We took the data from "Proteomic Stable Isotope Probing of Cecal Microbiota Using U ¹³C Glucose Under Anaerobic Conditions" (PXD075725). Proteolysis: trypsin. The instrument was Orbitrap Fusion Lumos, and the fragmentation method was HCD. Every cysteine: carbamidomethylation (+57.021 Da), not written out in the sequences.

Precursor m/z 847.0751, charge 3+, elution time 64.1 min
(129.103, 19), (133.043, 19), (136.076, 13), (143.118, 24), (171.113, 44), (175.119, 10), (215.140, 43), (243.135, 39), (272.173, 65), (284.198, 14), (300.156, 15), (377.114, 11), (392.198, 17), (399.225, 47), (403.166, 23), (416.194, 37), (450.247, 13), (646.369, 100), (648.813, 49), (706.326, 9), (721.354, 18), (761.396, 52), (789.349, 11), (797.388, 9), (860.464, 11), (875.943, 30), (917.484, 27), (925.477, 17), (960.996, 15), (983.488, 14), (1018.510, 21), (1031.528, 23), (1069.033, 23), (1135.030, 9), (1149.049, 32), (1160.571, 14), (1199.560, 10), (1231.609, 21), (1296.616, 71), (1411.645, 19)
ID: LECTDAVYDKIAENGVDPVFGAR
Confidence: secure, 99%
Modified residues: only the fixed ones | Elemental formula: C110H171N29O38S | Monoisotopic mass: 2538.2061 Da | Error: -1.0 ppm | Matched intensity: 60% | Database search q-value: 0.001
Interpreted peaks:
(129.103, 19) = unassigned, (133.043, 19) = immonium C(cam), (136.076, 13) = immonium Y, (143.118, 24) = internal-AV-CO, (171.113, 44) = internal-AV, (175.119, 10) = y1, (215.140, 43) = a2, (243.135, 39) = b2, (272.173, 65) = unassigned, (284.198, 14) = unassigned, (300.156, 15) = unassigned, (377.114, 11) = internal-CTD, (392.198, 17) = unassigned, (399.225, 47) = unassigned, (403.166, 23) = b3, (416.194, 37) = unassigned, (450.247, 13) = y4, (646.369, 100) = y6, (648.813, 49) = unassigned, (706.326, 9) = unassigned, (721.354, 18) = unassigned, (761.396, 52) = y7, (789.349, 11) = b7, (797.388, 9) = unassigned, (860.464, 11) = y8, (875.943, 30) = y16²⁺, (917.484, 27) = y9, (925.477, 17) = y17²⁺, (960.996, 15) = y18²⁺, (983.488, 14) = unassigned, (1018.510, 21) = y19²⁺, (1031.528, 23) = y10, (1069.033, 23) = y20²⁺, (1135.030, 9) = unassigned, (1149.049, 32) = y21²⁺, (1160.571, 14) = y11, (1199.560, 10) = unassigned, (1231.609, 21) = y12, (1296.616, 71) = unassigned, (1411.645, 19) = unassigned